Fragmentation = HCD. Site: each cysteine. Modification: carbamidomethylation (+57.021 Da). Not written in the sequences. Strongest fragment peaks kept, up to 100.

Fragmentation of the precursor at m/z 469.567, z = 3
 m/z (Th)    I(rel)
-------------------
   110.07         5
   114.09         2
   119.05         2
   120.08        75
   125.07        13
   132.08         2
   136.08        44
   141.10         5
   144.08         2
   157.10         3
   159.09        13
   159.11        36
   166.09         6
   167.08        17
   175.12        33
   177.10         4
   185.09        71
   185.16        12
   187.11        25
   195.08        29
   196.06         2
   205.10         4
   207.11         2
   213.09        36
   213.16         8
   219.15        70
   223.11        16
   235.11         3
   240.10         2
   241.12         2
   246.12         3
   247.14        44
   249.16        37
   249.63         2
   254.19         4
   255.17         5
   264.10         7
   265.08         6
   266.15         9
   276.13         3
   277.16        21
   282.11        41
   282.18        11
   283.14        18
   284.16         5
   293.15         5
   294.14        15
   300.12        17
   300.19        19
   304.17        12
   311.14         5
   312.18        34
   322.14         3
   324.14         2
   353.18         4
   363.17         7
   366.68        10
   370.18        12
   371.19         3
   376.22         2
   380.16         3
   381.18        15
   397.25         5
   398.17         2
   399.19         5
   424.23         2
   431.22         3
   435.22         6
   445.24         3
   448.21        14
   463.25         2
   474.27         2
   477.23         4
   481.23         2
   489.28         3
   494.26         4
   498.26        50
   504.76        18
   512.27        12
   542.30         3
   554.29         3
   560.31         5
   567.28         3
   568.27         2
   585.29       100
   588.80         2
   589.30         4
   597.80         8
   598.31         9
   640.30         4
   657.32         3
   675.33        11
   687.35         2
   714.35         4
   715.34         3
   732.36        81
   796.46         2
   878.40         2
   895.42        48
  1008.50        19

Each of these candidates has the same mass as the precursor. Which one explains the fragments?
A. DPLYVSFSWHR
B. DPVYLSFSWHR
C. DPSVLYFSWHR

C: DPSVLYFSWHR. How many b and y ions match? 11 for A, 11 for B and 19 for C.

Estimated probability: 0.99
Fragment annotation: 175.12 -> y1, 312.18 -> y2, 498.26 -> y3, 249.63 -> y3++, 585.29 -> y4, 293.15 -> y4++, 732.36 -> y5, 366.68 -> y5++, 895.42 -> y6, 448.21 -> y6++, 1008.50 -> y7, 504.76 -> y7++, 554.29 -> y8++, 597.80 -> y9++, 431.22 -> y10+++, 213.09 -> b2, 300.12 -> b3, 399.19 -> b4, 512.27 -> b5, 675.33 -> b6, 481.23 -> y3-NH3, 241.12 -> y3-NH3++, 567.28 -> y4-H2O, 714.35 -> y5-H2O, 715.34 -> y5-NH3, 878.40 -> y6-NH3, 588.80 -> y9-H2O++, 589.30 -> y9-NH3++, 195.08 -> b2-H2O, 282.11 -> b3-H2O, 381.18 -> b4-H2O, 494.26 -> b5-H2O, 657.32 -> b6-H2O, 185.09 -> a2, 159.11 -> int(SV-CO), 185.16 -> int(VL-CO), 187.11 -> int(SV), 207.11 -> int(FS-CO), 213.16 -> int(VL), 235.11 -> int(FS), 249.16 -> int(LY-CO), 266.15 -> int(PSV-H2O), 277.16 -> int(LY), 282.18 -> int(SVL-H2O), 283.14 -> int(YF-CO), 284.16 -> int(PSV), 300.19 -> int(SVL), 311.14 -> int(YF), 324.14 -> int(WH), 376.22 -> int(VLY), 380.16 -> int(YFS-H2O), 397.25 -> int(PSVL), 398.17 -> int(YFS), 463.25 -> int(SVLY), 560.31 -> int(PSVLY), 110.07 -> Imm-H, 120.08 -> Imm-F, 136.08 -> Imm-Y, 159.09 -> Imm-W, 598.31 -> y9++ M+1